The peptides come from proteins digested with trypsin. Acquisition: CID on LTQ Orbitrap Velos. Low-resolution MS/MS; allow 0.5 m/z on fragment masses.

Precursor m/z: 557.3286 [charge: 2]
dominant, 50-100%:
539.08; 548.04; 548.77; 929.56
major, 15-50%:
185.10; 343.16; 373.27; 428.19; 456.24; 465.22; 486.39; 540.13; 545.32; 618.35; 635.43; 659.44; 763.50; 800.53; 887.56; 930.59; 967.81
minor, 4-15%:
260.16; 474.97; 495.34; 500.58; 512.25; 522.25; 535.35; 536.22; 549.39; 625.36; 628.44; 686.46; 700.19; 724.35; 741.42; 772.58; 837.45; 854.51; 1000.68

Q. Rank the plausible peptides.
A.
1) LAENEAILLK (near certain)

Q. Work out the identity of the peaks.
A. 185.10 (b2); 260.16 (y2); 373.27 (y3); 428.19 (b4); 465.22 (y8++); 486.39 (y4); 548.04 (p-H2O++); 628.44 (b6); 686.46 (y6); 724.35 (b7-NH3); 741.42 (b7); 800.53 (y7); 837.45 (b8-NH3); 854.51 (b8); 929.56 (y8); 930.59 (y8 iso1); 1000.68 (y9)

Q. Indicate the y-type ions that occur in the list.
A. y2, y3, y4, y6, y7, y8 and y9.